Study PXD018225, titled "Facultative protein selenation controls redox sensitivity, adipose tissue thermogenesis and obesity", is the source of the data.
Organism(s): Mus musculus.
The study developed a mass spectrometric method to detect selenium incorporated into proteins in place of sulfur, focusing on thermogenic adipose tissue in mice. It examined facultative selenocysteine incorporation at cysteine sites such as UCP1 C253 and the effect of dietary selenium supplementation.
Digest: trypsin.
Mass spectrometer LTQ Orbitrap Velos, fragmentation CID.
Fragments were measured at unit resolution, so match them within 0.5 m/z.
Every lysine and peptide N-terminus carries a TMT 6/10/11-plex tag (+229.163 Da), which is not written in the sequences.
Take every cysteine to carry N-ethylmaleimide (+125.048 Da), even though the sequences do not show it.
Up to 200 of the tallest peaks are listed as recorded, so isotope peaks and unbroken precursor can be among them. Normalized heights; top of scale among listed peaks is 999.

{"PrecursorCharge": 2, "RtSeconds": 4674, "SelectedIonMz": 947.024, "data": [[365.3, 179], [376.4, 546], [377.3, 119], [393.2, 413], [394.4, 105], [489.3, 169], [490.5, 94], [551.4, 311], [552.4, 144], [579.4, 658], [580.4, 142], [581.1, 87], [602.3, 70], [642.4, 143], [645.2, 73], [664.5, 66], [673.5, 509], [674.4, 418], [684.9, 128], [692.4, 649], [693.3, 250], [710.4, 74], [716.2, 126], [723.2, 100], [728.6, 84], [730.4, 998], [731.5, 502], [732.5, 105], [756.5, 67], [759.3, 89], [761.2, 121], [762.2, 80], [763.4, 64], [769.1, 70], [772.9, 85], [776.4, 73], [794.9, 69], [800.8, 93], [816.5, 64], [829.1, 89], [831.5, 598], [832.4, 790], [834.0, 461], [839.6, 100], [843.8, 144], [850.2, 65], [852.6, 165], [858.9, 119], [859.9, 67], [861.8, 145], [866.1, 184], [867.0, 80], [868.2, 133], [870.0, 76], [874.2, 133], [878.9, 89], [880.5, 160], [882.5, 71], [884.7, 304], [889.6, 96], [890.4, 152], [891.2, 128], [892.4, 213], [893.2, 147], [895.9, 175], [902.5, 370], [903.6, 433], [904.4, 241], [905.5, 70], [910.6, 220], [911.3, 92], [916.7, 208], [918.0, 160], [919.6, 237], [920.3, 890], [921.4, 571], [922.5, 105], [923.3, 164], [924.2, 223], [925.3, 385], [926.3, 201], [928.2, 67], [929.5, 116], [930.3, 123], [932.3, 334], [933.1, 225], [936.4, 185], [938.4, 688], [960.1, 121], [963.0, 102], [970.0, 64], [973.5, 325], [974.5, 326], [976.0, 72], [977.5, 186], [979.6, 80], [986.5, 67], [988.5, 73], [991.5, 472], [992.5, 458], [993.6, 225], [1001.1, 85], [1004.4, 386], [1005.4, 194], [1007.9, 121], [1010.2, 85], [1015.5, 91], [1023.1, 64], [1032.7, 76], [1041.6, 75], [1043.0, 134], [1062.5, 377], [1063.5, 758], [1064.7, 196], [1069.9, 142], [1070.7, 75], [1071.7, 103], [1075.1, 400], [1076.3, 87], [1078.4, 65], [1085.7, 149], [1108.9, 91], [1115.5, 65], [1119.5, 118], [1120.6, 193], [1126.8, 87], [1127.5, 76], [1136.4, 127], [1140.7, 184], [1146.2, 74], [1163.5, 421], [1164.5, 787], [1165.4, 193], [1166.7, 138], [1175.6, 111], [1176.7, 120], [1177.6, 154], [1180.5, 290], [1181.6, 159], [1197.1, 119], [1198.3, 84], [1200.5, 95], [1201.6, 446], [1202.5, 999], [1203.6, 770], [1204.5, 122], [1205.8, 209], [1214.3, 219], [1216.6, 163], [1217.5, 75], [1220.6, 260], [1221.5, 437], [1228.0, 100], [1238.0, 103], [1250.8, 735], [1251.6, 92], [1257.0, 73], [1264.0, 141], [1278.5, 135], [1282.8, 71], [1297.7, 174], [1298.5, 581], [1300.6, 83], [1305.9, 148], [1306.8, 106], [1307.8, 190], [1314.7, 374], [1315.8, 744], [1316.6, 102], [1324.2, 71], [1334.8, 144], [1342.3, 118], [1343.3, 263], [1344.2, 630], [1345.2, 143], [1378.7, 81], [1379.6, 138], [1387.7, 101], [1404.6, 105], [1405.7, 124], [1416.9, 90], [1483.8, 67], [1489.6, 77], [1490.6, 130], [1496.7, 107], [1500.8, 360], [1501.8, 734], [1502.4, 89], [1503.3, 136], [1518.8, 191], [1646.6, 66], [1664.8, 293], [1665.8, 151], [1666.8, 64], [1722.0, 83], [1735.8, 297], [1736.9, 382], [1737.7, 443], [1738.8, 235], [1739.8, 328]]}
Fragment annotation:
365.3 a1
376.4 y1
377.3 y1 13C
393.2 b1
394.4 b1 13C
489.3 y2
551.4 a2
579.4 b2
580.4 b2 13C
664.5 a3
673.5 y4
692.4 b3
693.3 b3 13C
730.4 y5
731.5 y5 13C
831.5 y6
892.4 a4
902.5 y7
920.3 b4
921.4 b4 13C
973.5 y8
991.5 b5
1062.5 b6
1163.5 b7
1201.6 y9
1202.5 b8-H2O
1203.6 b8-H2O 13C
1220.6 b8
1314.7 y10
1404.6 b10
1483.8 y11-NH3
1500.8 y11
Potential peptides:
1) YWLCAATGPSIK | 99%
Modifications: only the fixed ones
Chemical formula: C83[13C]8H139N17[15N]2O22S
Monoisotopic mass: 1892.0272 Da
Share of listed intensity explained: 31%
Taxon: Mus musculus